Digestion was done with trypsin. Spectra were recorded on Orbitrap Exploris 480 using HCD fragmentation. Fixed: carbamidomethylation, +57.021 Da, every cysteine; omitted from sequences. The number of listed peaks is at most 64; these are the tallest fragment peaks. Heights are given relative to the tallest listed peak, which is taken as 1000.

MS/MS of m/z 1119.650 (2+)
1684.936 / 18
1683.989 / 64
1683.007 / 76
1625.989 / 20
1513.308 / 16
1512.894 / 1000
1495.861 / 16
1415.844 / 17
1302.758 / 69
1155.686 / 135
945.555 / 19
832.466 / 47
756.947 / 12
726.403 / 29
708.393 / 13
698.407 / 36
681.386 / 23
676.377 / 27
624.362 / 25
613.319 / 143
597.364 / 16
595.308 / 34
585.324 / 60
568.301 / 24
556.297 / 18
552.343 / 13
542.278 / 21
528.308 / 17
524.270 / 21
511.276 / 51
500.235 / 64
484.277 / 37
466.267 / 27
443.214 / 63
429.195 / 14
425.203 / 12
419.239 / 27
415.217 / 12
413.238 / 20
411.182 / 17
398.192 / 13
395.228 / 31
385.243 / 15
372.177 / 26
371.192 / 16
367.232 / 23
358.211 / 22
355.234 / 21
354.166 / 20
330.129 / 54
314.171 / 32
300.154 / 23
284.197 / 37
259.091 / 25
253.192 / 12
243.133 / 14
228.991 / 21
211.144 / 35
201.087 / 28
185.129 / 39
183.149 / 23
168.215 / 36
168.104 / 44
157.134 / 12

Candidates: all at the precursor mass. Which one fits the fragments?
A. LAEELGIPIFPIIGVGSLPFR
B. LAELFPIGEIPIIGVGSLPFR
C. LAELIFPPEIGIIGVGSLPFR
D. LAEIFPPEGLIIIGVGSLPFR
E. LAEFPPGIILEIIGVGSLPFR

Candidate A: LAEELGIPIFPIIGVGSLPFR.

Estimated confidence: confident
Assignments: 157.134 -> a2, 183.149 -> internal IP-CO, 185.129 -> b2, 201.087 -> internal AE, 211.144 -> internal IP, 243.133 -> internal EL, 259.091 -> internal EE, 284.197 -> internal LGI, 300.154 -> internal ELG, 314.171 -> b3, 330.129 -> internal AEE, 354.166 -> internal EEL-H2O, 358.211 -> internal PIF, 372.177 -> internal EEL, 413.238 -> internal ELGI, 415.217 -> a4, 419.239 -> y3, 425.203 -> b4-H2O, 429.195 -> internal EELG, 443.214 -> b4, 556.297 -> b5, 585.324 -> a6, 595.308 -> b6-H2O, 613.319 -> b6, 676.377 -> y6, 698.407 -> a7, 708.393 -> b7-H2O, 726.403 -> b7, 756.947 -> y14(2+), 832.466 -> y8, 945.555 -> y9, 1155.686 -> y11, 1302.758 -> y12, 1415.844 -> y13, 1495.861 -> y14-NH3, 1512.894 -> y14, 1625.989 -> y15, 1683.007 -> y16